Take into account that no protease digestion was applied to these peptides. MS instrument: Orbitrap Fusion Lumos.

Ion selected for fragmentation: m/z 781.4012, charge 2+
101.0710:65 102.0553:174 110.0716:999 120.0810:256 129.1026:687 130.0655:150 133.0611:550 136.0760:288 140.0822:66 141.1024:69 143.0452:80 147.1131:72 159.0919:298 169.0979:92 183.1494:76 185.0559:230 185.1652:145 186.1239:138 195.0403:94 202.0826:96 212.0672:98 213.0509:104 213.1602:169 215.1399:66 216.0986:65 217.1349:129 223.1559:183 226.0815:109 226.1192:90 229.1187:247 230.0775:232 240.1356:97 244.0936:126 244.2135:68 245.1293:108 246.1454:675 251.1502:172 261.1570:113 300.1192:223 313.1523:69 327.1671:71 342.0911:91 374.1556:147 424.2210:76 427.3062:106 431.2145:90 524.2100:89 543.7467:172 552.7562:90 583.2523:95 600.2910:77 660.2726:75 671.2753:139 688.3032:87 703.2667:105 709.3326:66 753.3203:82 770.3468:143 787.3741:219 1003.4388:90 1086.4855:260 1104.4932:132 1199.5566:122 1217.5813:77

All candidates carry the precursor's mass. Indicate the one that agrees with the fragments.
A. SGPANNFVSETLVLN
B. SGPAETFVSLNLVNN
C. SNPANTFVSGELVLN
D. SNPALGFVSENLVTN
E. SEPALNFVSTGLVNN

A, which is SGPANNFVSETLVLN. For the b and y ions, the match counts are 8 for A, 2 for B, 5 for C, 2 for D and 1 for E.

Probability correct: 99%
Fragment assignments: y2 246.1454, y1 133.0611, b11-H2O 1086.4855, imm. F 120.0810, y2-NH3 229.1187, b8 787.3741, imm. E 102.0553, b8-NH3 770.3468, b7-NH3 671.2753, b11 1104.4932, b12-H2O 1199.5566, int GPA 226.1192, b10 1003.4388, int SETL 431.2145, b6-NH3 524.2100, b7 688.3032, b12 1217.5813, b4 313.1523